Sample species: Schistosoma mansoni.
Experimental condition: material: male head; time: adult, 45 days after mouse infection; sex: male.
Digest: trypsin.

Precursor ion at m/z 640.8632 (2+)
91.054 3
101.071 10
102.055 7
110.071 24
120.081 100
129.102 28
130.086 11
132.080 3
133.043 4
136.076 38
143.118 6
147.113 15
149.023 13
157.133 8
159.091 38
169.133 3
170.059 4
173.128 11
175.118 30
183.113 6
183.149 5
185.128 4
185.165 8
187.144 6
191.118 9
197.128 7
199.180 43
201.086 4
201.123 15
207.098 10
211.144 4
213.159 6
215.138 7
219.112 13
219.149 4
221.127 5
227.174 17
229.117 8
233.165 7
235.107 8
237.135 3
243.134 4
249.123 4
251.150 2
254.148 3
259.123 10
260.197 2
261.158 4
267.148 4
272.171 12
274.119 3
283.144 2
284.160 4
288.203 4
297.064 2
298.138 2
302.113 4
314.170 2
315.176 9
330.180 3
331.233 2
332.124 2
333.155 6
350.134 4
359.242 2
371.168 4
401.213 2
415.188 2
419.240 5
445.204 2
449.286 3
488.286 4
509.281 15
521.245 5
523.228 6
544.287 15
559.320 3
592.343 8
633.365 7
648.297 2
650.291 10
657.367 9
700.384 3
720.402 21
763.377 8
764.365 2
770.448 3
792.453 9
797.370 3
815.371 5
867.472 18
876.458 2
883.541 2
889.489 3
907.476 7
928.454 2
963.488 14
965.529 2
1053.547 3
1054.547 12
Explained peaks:
y1 +K: 147.113
y2 +I: 260.197
y3 +A: 331.233
y5 +FN: 592.343
y7 +SI: 792.453
y8 +D: 907.476
y9 +F: 1054.547
b2 +LL: 227.174
y1-H2O: 129.102
y1-NH3: 130.086
y8-H2O: 889.489
a2: 199.180
FDS-H2O internal: 332.124
FNA internal: 333.155
FDS internal: 350.134
imm(F): 120.081
ID: LLFDSIFNAIK
ID confidence: 99%
Could also be: nothing close
PTMs: none
Molecular formula: C62H97N13O16
Monoisotopic mass: 1279.7176 Da
Precursor mass error: -4.5 ppm
Intensity explained: 31%
Bond coverage: 7 of 10
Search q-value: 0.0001
Taxon: Schistosoma mansoni
Observed mass: 1279.712 Da
Order not shown by the fragments: S5-I6, F7-N8